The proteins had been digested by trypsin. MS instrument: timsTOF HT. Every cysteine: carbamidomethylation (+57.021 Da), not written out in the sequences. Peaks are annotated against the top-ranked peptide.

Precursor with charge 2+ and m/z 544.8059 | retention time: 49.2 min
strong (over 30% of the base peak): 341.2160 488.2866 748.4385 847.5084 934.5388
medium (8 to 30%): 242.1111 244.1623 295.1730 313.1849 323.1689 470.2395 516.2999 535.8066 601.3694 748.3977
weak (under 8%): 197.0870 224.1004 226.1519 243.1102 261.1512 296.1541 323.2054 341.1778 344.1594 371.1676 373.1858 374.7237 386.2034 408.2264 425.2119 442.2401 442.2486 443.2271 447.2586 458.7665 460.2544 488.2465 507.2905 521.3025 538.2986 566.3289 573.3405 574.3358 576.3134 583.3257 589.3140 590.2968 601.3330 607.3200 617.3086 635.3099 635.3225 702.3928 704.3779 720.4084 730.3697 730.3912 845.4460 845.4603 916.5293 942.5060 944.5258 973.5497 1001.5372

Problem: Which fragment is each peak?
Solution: 224.1004 (b3-H2O), 242.1111 (b3), 244.1623 (y2), 313.1849 (a4), 323.1689 (b4-H2O), 323.2054 (y3-H2O), 341.1778 (b4), 341.2160 (y3), 374.7237 (y6 2+), 408.2264 (int FIF), 447.2586 (int SVFI), 458.7665 (y8-H2O 2+), 460.2544 (a5), 470.2395 (b5-H2O), 488.2465 (b5), 488.2866 (y4), 507.2905 (y9-H2O 2+), 516.2999 (y9 2+), 535.8066 (p-H2O 2+), 573.3405 (a6), 583.3257 (b6-H2O), 601.3330 (b6), 601.3694 (y5), 720.4084 (a7), 730.3912 (b7-H2O), 748.3977 (b7), 748.4385 (y6), 845.4603 (b8), 847.5084 (y7), 916.5293 (y8-H2O), 934.5388 (y8), 942.5060 (b9)

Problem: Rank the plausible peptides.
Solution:
1. GPSVFIFPPK (99%)

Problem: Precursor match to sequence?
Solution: Calc. m/z 544.8106, error -8.6 ppm.

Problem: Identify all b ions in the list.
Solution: b3, b4, b5, b6, b7, b8 and b9.

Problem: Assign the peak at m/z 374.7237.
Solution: m/z 374.7237 is labelled y6 2+, which refers to the last 6 residues (FIFPPK), charge 2+.